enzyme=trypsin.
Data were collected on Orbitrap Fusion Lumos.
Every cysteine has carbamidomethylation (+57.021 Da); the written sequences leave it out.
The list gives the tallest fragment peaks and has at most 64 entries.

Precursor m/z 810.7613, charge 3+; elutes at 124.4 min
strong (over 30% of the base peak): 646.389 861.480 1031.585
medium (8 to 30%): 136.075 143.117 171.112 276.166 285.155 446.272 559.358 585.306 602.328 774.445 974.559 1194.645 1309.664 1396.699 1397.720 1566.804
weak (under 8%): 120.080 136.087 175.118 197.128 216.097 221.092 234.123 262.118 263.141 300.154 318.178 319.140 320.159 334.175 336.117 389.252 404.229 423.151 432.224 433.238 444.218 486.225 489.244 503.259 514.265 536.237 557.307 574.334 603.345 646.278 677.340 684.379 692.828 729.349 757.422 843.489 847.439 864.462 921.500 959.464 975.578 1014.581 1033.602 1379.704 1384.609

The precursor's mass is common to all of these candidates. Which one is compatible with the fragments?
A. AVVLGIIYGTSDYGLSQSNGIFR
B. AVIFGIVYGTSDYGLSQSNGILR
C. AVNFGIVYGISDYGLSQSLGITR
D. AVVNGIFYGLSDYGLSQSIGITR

Answer C: AVNFGIVYGISDYGLSQSLGITR. Matched b and y ions: 2 for A, 2 for B, 20 for C and 17 for D.

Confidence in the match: near certain
Matched peaks: y1+ +R (175.118), y2+ +T (276.166), y3+ +I (389.252), y4+ +G (446.272), y5+ +L (559.358), y6+ +S (646.389), y7+ +Q (774.445), y8+ +S (861.480), y9+ +L (974.559), y10+ +G (1031.585), y11+ +Y (1194.645), y12+ +D (1309.664), y13+ +S (1396.699), y15+ +GI (1566.804), b2+ +AV (171.112), b3+ +N (285.155), b4+ +F (432.224), b5+ +G (489.244), b6+ +I (602.328), b8+ +VY (864.462), y7-NH3+ (757.422), b6-NH3+ (585.306), b7-NH3+ (684.379), b8-NH3+ (847.439), a2+ (143.117), a4+ (404.229), a6+ (574.334), int SQ (216.097), int YG (221.092), int NF-CO (234.123), int NF (262.118), int VY (263.141), int FGI (318.178), int NFG (319.140), int VYG (320.159), int YGI (334.175), int DYG (336.117), int SDYG (423.151), imm. F (120.080), imm. Y (136.075)